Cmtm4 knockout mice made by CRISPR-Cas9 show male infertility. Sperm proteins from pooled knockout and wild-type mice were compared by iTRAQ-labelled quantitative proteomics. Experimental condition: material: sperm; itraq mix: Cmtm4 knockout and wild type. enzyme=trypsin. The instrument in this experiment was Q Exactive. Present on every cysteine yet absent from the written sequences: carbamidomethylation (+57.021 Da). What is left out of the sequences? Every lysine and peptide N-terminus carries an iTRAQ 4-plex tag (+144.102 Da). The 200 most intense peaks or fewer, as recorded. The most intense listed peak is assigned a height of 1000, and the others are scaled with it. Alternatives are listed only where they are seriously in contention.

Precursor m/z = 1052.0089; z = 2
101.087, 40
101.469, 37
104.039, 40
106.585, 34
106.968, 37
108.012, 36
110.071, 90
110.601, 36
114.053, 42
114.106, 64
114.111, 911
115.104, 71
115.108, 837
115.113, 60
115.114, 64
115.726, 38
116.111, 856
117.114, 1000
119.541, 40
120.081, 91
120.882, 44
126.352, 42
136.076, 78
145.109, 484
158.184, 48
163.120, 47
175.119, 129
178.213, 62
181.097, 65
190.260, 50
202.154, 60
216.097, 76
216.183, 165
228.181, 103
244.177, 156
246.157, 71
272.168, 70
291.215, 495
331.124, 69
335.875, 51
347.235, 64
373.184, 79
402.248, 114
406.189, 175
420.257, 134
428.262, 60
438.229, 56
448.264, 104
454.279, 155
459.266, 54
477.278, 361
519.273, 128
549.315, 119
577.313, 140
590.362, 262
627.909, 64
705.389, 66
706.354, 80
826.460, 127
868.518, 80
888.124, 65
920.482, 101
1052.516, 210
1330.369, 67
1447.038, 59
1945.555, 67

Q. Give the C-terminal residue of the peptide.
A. Lysine [K].

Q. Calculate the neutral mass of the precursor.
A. 2102.003 Da [(m/z − 1.00728) × 2].

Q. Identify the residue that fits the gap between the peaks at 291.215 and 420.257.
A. They sit 129.042 apart, and that matches glutamate (E) (residue mass 129.043).

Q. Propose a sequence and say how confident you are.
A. VFGEESNEFTNDLGEK
Confidence: very high, 99%
Competing matches: none

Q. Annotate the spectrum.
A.
- tag reporter, 114.106
- tag reporter, 114.111
- tag reporter, 115.104
- tag reporter, 115.108
- tag reporter, 115.113
- tag reporter, 115.114
- tag reporter, 116.111
- tag reporter, 117.114
- Imm-F, 120.081
- intact tag, 145.109
- internal TN, 216.097
- a_1, 216.183
- b_1, 244.177
- y_1, 291.215
- internal ESN, 331.124
- y_2-H2O, 402.248
- y_2, 420.257
- b_3, 448.264
- y_3-H2O, 459.266
- y_3, 477.278
- a_4, 549.315
- b_4, 577.313
- y_4, 590.362
- y_5, 705.389
- b_5, 706.354
- y_7, 920.482

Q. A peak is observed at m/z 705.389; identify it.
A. You are looking at y_5 at m/z 705.389, which corresponds to the last 5 residues (DLGEK), charge 1+.